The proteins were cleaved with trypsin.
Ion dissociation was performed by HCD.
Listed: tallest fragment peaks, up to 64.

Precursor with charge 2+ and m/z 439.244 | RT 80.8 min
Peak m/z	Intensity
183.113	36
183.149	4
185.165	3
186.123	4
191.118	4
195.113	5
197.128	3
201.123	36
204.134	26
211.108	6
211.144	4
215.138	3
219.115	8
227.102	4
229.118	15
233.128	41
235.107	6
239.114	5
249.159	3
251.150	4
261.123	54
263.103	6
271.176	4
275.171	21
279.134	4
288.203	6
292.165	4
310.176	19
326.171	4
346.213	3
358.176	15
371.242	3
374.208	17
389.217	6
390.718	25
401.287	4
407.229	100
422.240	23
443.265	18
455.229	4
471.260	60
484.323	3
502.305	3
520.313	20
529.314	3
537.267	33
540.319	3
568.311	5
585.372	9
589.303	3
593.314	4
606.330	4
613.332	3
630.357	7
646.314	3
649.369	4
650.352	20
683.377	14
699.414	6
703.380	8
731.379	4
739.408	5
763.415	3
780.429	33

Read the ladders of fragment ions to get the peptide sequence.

The precursor at m/z 439.244 with charge 2+ has a neutral mass of 876.473 Da.

The y series goes from the C-terminus, and its starting value is water plus a proton (19.018):
y2 310.176: +291.158 = maybe K + Y; order not shown
y3 407.229: +97.053 = P
y4 520.313: +113.084 = L/I
y5 683.377: +163.064 = Y
y6 780.429: +97.052 = P
Delta (MH+ - last y): 97.05 = P

From a start of one proton (1.007), the b ions read from the N-terminal end:
b2 195.113: +194.106 = a gap consistent with P + P
b3 358.176: +163.063 = Y
b4 471.260: +113.084 = L/I
b5 568.311: +97.051 = P
b6 731.379: +163.068 = Y
Last b ion to whole peptide (MH+, less water): 128.09 = K

It matches PPYLPYK, which is 876.475 Da by calculation. The ladders do not distinguish L from I.

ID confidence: 0.99
Fragment annotation:
310.18,y2
407.23,y3
520.31,y4
683.38,y5
780.43,y6
390.72,y6²⁺
195.11,b2
358.18,b3
471.26,b4
568.31,b5
731.38,b6
292.17,y2-H2O
389.22,y3-H2O
502.31,y4-H2O
443.27,a4
540.32,a5
703.38,a6
374.21,int PYL
537.27,int YLPY